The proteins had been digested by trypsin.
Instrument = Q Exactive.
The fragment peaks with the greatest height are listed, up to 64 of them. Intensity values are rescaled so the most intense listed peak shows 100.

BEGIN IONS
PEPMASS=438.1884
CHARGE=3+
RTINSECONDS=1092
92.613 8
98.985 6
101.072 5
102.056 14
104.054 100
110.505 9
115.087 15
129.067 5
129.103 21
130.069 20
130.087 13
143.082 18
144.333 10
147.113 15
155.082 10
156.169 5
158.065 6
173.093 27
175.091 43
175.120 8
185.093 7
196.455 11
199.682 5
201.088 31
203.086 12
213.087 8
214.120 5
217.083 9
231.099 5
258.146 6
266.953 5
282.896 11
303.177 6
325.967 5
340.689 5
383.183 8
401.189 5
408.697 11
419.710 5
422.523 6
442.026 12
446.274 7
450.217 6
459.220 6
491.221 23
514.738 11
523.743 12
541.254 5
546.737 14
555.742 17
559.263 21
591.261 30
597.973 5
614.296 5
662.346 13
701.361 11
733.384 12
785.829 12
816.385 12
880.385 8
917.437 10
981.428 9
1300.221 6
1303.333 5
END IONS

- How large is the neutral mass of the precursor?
  Applying (m/z − 1.00728) × 3 yields 1311.543 Da.

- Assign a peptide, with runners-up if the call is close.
  MAETDADRM[Oxidation]EK
Conf.: 0.99

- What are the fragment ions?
  102.056 E immonium, 104.054 M immonium, 129.103 y1-H2O, 130.069 y2-NH3²⁺, 130.087 y1-NH3, 147.113 y1, 173.093 internal AE-CO, 175.091 a2, 201.088 internal AE, 203.086 b2, 213.087 internal ET-H2O, 217.083 internal TD, 231.099 internal ET, 258.146 y2-H2O, 383.183 y6²⁺, 459.220 y8-CH4SO²⁺, 491.221 y8²⁺, 523.743 y9-CH4SO²⁺, 546.737 y9-H2O²⁺, 555.742 y9²⁺, 559.263 y10-CH4SO²⁺, 591.261 y10²⁺, 701.361 y6-CH4SO, 816.385 y7-CH4SO, 880.385 y7, 917.437 y8-CH4SO, 981.428 y8

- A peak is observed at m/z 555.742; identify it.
  m/z 555.742 is due to y9²⁺, that is, the last 9 residues (ETDADRMEK), charge 2+.

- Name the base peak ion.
  m/z 104.054 = M immonium; the immonium ion of methionine.